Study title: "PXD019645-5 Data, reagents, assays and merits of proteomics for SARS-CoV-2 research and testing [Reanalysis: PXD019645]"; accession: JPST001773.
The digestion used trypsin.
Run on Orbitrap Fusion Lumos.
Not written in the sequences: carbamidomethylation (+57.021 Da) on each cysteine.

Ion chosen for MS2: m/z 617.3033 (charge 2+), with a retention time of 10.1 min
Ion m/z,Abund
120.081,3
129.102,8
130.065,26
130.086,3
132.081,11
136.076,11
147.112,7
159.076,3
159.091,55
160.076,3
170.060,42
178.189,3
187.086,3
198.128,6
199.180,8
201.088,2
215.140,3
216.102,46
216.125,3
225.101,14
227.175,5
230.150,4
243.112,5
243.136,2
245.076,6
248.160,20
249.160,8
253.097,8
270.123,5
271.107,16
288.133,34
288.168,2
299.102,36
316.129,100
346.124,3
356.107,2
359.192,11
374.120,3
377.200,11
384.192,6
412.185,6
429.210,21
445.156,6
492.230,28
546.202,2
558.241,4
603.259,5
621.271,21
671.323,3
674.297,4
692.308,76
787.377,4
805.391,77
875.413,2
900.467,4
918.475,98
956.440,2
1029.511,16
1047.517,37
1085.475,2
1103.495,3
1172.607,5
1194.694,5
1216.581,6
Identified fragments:
147.11 → y(1)
248.16 → y(2)
377.20 → y(3)
492.23 → y(4)
621.27 → y(5)
692.31 → y(6)
805.39 → y(7)
918.48 → y(8)
1047.52 → y(9)
316.13 → b(2)
429.21 → b(3)
129.10 → y(1)-H2O
130.09 → y(1)-NH3
230.15 → y(2)-H2O
359.19 → y(3)-H2O
603.26 → y(5)-H2O
674.30 → y(6)-H2O
787.38 → y(7)-H2O
900.47 → y(8)-H2O
1029.51 → y(9)-H2O
288.13 → a(2)
199.18 → internal II-CO
201.09 → internal AE
227.18 → internal II
245.08 → internal ED
346.12 → internal DET
356.11 → internal EDE-H2O
374.12 → internal EDE
445.16 → internal AEDE
159.09 → imm(W)
Hits: {"WEIIAEDETK": 0.99}
PTMs: none
Formula: C55H84N12O20
Backbone bonds with an ion: 9 of 9
Precursor neutral mass: 1232.592 Da